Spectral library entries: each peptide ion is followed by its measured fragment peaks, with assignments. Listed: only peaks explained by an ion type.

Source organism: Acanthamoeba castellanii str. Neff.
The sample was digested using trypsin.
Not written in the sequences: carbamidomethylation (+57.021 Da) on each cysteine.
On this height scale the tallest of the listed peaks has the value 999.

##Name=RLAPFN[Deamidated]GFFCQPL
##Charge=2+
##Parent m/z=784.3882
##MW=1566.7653
m/z,Relative,ion
101.072,56,imm(Q)
120.081,293,imm(F)
132.102,42,y1+
133.043,65,imm(C(cam))
211.144,34,y2-H2O+
229.155,999,y2+
270.193,26,b2+
289.096,94,int CQ
308.107,31,int FC
313.235,32,a3+
320.125,32,int FN[Deamidated]G
340.185,19,y3-NH3+
341.229,161,b3+
500.215,32,y4-NH3+
557.353,22,a5+
585.350,77,b5+
700.378,461,b6+
757.405,117,b7+
876.474,63,a8+
904.465,314,b8+
1023.541,75,a9+
1051.536,326,b9+
1194.542,22,b10-NH3+
1211.571,118,b10+
1311.631,462,a11+
1339.625,668,b11+
$$$$
Confidence: 99%

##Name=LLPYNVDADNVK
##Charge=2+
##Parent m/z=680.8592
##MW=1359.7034
m/z,Relative,ion
129.102,167,y1-H2O+
130.087,48,y1-NH3+
136.076,99,imm(Y)
147.113,117,y1+
199.181,999,a2+
227.175,591,b2+
360.226,39,y3+
375.166,101,int PYN
474.233,38,int PYNV
546.290,92,y5+
661.315,168,y6+
760.385,86,y7+
874.428,368,y8+
1037.493,224,y9+
1134.543,740,y10+
$$$$
Confidence: 99%